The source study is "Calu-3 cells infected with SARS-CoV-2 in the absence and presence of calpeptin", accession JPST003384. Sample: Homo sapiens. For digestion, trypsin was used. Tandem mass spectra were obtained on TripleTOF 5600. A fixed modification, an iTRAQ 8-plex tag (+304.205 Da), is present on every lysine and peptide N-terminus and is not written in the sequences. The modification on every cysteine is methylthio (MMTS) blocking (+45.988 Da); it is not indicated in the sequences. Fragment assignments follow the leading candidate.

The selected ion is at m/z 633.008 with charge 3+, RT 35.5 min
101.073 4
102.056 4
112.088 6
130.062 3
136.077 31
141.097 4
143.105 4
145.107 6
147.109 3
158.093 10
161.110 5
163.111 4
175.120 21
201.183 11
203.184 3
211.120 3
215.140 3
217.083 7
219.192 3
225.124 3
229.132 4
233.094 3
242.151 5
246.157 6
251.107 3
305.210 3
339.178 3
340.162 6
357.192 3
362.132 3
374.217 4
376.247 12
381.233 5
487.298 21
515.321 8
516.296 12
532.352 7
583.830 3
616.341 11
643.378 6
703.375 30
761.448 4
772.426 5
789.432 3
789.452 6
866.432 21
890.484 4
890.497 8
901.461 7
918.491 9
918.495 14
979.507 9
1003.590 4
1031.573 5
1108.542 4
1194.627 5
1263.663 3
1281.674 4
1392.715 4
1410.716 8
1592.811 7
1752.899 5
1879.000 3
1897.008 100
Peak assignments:
102.056: imm(E)
112.088: imm(R-NH3)
136.077: imm(Y)
158.093: y1-NH3
175.120: y1
217.083: int. SE
229.132: y2-NH3
242.151: int. LQ
246.157: y2
357.192: y3-NH3
374.217: y3
376.247: b1
487.298: y4
515.321: b2-NH3
516.296: b6++
532.352: b2
616.341: y5
643.378: b3-NH3
703.375: y6
772.426: b4-NH3
789.452: b4
866.432: y7
890.497: a5
901.461: b5-NH3
918.495: b5
979.507: y8
1003.590: a6
1031.573: b6
1108.542: y9
1194.627: b7
1263.663: b8-H2O
1281.674: b8
1392.715: b9-H2O
1410.716: b9
1897.008: parent
Shortlist:
  ARQEELYSELQAR 0.99
Chemical formula: C74[13C]7H133N24[15N]O27 | Bond coverage: 11 of 12 | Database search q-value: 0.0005 | Observed mass: 1896.002 Da | Residues whose order the peaks leave open: Q3-E4